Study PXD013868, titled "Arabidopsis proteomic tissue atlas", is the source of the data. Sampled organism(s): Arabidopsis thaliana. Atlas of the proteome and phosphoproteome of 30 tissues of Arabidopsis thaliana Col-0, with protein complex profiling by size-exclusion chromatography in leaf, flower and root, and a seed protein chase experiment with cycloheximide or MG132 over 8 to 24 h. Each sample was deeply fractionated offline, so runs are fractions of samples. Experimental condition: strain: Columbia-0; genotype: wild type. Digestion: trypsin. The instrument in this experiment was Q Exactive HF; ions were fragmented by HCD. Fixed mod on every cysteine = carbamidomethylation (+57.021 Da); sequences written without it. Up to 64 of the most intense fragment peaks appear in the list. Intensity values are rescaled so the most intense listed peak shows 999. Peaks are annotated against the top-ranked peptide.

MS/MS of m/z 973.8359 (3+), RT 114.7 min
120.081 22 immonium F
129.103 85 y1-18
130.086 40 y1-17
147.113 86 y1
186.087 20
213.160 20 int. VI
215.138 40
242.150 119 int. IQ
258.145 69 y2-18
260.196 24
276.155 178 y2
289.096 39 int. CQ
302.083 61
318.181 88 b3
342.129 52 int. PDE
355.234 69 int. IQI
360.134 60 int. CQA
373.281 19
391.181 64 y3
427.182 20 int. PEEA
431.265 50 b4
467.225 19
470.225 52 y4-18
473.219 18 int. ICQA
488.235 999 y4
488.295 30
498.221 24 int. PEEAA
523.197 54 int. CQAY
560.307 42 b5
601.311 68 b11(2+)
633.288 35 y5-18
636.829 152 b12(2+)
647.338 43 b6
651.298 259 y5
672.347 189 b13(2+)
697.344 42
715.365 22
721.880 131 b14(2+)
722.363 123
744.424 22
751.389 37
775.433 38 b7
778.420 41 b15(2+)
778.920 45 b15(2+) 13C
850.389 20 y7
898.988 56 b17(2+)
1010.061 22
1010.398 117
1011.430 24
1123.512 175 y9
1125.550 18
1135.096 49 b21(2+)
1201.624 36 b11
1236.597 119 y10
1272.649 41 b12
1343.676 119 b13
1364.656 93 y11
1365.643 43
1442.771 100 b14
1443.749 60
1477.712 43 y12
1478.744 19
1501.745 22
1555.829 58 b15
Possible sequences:
1. GFLLESKPEEAAAVIQIICQAYPDEK, 99%
PTMs: only the fixed ones; Formula: C131H207N31O42S; Theoretical neutral mass: 2918.4736 Da; Mass error: +4.2 ppm; Matched intensity: 84%; Cleavages seen: 18 of 25; Neutral mass: 2918.486 Da; Order not fixed by the main ion series: G1-L3, P8-A11, I18-C19, Q20-A21